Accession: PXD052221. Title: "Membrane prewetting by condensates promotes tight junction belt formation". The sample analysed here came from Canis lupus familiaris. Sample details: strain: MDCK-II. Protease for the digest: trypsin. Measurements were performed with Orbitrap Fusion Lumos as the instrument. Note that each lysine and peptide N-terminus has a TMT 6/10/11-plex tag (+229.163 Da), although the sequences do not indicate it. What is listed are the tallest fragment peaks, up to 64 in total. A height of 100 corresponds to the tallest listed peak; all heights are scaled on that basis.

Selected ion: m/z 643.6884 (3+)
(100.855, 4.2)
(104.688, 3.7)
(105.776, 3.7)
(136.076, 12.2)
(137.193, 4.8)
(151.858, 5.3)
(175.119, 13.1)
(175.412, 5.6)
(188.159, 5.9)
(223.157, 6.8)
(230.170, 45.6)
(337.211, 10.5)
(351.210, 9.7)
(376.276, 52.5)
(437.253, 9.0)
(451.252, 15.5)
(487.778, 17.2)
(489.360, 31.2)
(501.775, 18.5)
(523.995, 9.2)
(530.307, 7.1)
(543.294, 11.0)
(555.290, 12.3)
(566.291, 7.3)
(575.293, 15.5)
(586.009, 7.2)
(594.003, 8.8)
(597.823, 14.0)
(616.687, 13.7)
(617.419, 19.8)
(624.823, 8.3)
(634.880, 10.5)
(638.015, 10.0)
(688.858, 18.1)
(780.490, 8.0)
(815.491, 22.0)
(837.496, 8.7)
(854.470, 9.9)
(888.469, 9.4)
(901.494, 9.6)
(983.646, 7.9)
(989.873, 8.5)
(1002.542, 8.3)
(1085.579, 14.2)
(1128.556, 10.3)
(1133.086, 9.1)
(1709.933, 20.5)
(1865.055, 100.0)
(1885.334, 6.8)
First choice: SRVEAETM[+15.9949]YQIK
Probability: 0.99
Other possibilities: none in contention
Mods: oxidation on M8; Molecular formula: C78[13C]8H143N19[15N]2O26S; Theoretical neutral mass: 1928.0443 Da; Error: -0.5 ppm; Share of listed intensity explained: 40%; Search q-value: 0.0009; Measured neutral mass: 1928.043 Da; Order not fixed by the main ion series: S1-E4, A5-E6
Explained peaks:
mz,ion
136.076,Imm-Y
230.170,intact tag
351.210,b4 2+
376.276,y1
451.252,b6 2+
489.360,y2
501.775,b7 2+
566.291,b8-H2O 2+
575.293,b8 2+
617.419,y3
638.015,prec-NH3 3+
780.490,y4
901.494,b6
1002.542,b7
1085.579,b8-CH4SO